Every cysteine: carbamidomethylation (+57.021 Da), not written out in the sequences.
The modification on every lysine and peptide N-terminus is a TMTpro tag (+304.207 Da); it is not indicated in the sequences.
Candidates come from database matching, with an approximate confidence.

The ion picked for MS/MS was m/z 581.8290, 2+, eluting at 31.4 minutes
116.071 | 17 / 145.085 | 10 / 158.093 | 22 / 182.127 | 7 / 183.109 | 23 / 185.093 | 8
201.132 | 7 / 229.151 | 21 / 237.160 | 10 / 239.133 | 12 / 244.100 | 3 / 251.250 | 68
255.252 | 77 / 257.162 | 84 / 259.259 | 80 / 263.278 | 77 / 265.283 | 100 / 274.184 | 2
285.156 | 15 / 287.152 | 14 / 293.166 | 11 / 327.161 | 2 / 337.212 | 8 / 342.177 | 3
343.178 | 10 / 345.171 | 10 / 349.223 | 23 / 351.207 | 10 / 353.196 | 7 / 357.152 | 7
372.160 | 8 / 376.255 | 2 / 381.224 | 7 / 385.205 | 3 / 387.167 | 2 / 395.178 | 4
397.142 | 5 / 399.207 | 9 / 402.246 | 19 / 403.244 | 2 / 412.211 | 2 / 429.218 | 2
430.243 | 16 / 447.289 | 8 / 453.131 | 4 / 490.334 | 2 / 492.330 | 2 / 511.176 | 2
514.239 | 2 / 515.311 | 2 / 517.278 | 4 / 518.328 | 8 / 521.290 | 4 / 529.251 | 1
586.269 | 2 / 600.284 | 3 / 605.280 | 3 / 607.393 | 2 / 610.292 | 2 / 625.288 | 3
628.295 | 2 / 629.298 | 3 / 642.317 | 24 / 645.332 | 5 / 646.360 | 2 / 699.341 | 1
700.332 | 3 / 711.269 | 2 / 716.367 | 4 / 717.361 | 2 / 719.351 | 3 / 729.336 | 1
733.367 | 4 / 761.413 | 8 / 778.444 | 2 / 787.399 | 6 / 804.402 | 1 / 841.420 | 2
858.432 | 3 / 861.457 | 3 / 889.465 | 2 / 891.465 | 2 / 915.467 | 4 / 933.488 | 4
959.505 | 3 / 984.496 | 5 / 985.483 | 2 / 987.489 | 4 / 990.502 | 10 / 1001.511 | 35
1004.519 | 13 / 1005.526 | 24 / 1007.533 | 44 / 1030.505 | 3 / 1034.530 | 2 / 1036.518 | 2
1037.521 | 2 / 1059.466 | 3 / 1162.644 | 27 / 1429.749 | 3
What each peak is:
  274.18 y2+
  402.25 y3+
  517.28 y4+
  645.33 y5+
  716.37 y6+
  787.40 y7+
  376.26 b1+
  447.29 b2+
  518.33 b3+
  761.41 b5+
  889.47 b6+
  158.09 y1-NH3+
  257.16 y2-NH3+
  628.30 y5-NH3+
  699.34 y6-NH3+
  385.21 y7-H2O++
  490.33 a3+
  1162.64 prec+
Best match: AAAQDQVR
Confidence in the match: almost certain, 99%
Formula: C42[13C]7H84N14[15N]2O16; Monoisotopic mass: 1161.6427 Da; Explained intensity: 18%; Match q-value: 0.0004; Protein match: Nitric oxide synthase-interacting protein (Nosip, G3ILN4); Residues whose order the peaks leave open: V7-R8

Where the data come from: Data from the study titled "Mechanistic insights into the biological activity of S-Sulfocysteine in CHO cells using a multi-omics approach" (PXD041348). Species: Cricetulus griseus. The sample: run type: fraction series; strain: CHO-K1 GS; material: cells; extract: tryptic peptides, high pH reversed-phase fraction; fraction: fraction 1. Proteins were subjected to digestion with trypsin. Data were collected on timsTOF Pro.